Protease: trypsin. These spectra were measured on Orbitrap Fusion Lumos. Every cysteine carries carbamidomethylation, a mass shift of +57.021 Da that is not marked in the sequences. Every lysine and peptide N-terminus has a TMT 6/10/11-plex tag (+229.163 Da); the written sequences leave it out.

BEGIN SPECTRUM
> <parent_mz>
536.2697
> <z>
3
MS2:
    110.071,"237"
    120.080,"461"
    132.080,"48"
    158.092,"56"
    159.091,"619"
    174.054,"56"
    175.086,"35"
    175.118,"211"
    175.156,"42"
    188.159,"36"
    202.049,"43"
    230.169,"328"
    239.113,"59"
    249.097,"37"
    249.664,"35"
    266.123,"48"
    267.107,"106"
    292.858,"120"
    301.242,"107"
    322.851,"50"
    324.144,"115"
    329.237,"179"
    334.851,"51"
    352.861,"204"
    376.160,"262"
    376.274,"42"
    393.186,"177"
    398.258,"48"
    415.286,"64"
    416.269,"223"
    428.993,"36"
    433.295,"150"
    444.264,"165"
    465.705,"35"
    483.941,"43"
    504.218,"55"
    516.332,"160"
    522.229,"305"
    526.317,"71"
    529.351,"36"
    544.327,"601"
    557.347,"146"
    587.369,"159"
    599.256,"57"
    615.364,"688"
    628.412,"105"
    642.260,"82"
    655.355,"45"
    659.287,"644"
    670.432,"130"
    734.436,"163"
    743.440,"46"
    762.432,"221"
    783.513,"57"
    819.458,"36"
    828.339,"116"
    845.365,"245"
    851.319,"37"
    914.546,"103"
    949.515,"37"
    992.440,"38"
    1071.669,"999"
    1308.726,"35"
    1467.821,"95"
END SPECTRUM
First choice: VSQAFWHEW[Dioxidation]R [highly likely, 90%]
PTMs: dioxidation on W9
Molecular formula: C72[13C]4H104N19[15N]O19
Monoisotopic mass: 1605.7891 Da
Precursor error: -1.1 ppm
Intensity explained: 67%
Backbone bonds with an ion: 9 of 9
Neutral mass: 1605.787 Da
Assignments: imm H at 110.071, imm F at 120.080, y1-17 at 158.092, imm W at 159.091, y1 at 175.118, whole tag at 230.169, int(HE-28) at 239.113, int(HE-18) at 249.097, int(HE) at 267.107, a1 at 301.242, int(WH) at 324.144, b1 at 329.237, y2-17 at 376.160, y2 at 393.186, b2-18 at 398.258, b2 at 416.269, y3-18 at 504.218, a3 at 516.332, y3 at 522.229, b3-18 at 526.317, b3 at 544.327, a4 at 587.369, b4 at 615.364, y4-17 at 642.260, y4 at 659.287, a5 at 734.436, b5 at 762.432, y5-17 at 828.339, y5 at 845.365, y6 at 992.440